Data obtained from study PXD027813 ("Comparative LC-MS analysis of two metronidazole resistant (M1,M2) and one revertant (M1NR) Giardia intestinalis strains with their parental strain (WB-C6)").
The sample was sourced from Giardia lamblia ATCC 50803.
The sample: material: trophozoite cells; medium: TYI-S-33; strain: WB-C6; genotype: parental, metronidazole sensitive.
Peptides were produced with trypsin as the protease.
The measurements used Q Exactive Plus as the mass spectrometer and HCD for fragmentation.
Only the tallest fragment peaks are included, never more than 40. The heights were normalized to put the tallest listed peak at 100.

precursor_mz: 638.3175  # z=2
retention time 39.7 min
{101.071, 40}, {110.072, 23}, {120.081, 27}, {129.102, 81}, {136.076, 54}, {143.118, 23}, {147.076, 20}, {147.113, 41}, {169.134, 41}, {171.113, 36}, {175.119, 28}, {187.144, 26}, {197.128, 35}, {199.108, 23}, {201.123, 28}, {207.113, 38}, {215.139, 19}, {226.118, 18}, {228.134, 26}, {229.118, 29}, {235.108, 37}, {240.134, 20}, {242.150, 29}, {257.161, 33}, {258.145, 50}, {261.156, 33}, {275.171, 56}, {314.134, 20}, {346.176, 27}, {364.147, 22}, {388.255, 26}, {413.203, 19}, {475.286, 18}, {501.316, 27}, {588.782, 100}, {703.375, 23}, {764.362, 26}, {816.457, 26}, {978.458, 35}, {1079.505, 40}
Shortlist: {"VPTDVEC[Carbamidomethyl]TINK": 0.99}
PTMs: carbamidomethylation on C7 | Molecular formula: C53H90N14O20S | Error: +2.2 ppm | Intensity explained: 37% | Cleavages seen: 8 of 10 | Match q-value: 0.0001 | Protein match: Ribosomal protein L6 (GL50803_0017056, A8BNT5) | Position in protein: 11-21 | Taxon: Giardia intestinalis | Measured neutral mass: 1274.620 Da | Order not shown by the fragments: E6-C7, T8-I9
Identified fragments: y1-H2O at 129.10, y1 at 147.11, a2 at 169.13, b2 at 197.13, y2 at 261.16, internal PTD at 314.13, b4 at 413.20, y4 at 475.29, y10++ at 588.78, y6 at 764.36, y8 at 978.46, y9 at 1079.51